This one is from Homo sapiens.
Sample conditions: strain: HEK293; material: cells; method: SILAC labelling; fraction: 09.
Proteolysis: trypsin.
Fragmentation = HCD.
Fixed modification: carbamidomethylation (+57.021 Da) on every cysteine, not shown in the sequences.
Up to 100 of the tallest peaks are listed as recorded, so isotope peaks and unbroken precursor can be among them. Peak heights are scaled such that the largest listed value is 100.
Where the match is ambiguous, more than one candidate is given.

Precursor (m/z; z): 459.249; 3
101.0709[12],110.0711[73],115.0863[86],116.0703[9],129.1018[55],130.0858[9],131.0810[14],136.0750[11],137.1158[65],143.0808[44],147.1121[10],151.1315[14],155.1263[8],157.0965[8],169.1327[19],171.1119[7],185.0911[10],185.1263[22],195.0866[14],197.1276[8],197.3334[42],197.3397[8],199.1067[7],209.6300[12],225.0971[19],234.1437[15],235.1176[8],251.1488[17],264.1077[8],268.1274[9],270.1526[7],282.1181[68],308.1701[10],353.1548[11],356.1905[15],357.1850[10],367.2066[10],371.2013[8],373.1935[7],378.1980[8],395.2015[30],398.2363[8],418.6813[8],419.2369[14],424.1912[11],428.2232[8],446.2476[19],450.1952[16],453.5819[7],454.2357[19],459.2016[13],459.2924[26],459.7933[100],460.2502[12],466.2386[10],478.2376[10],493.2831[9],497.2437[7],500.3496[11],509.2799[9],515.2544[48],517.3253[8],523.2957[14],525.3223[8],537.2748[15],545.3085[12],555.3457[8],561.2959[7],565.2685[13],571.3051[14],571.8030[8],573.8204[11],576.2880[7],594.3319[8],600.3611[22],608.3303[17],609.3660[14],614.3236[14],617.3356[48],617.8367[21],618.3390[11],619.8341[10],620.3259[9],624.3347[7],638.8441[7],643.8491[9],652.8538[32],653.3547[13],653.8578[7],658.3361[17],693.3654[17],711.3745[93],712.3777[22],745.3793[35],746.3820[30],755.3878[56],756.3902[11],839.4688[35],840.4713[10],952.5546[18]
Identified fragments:
| m/z | ion |
|---|---|
| 147.1121 | y1 |
| 234.1437 | y2 |
| 371.2013 | y3 |
| 428.2232 | y4 |
| 515.2544 | y5 |
| 614.3236 | y6 |
| 711.3745 | y7 |
| 356.1905 | y7^2 |
| 839.4688 | y8 |
| 952.5546 | y9 |
| 545.3085 | y10^2 |
| 573.8204 | y11^2 |
| 617.3356 | y12^2 |
| 652.8538 | y13^2 |
| 143.0808 | b2 |
| 424.1912 | b5 |
| 537.2748 | b6 |
| 129.1018 | y1-18 |
| 130.0858 | y1-17 |
| 497.2437 | y5-18 |
| 693.3654 | y7-18 |
| 608.3303 | y12-18^2 |
| 643.8491 | y13-18^2 |
| 115.0863 | a2 |
| 509.2799 | a6 |
| 264.1077 | internal SGH-18 |
| 282.1181 | internal SGH |
| 308.1701 | internal GHL |
| 353.1548 | internal ASGH |
| 395.2015 | internal SGHL |
| 478.2376 | internal PVSGH |
| 565.2685 | internal PVSGHS |
| 110.0711 | immonium H |
| 617.8367 | y12^2 isotope |
| 618.3390 | y12^2 2nd isotope |
| 653.3547 | y13^2 isotope |
| 653.8578 | y13^2 2nd isotope |
| 712.3777 | y7 isotope |
| 840.4713 | y8 isotope |
Peptide call: AASGHLKPVSGHSK (0.99)
PTMs: none
Monoisotopic mass: 1374.7368 Da
Share of listed intensity explained: 50%
Protein: Melatonin-related receptor (GPR50, Q13585)
Protein positions: 413-426
Species: Homo sapiens
Neutral mass: 1374.725 Da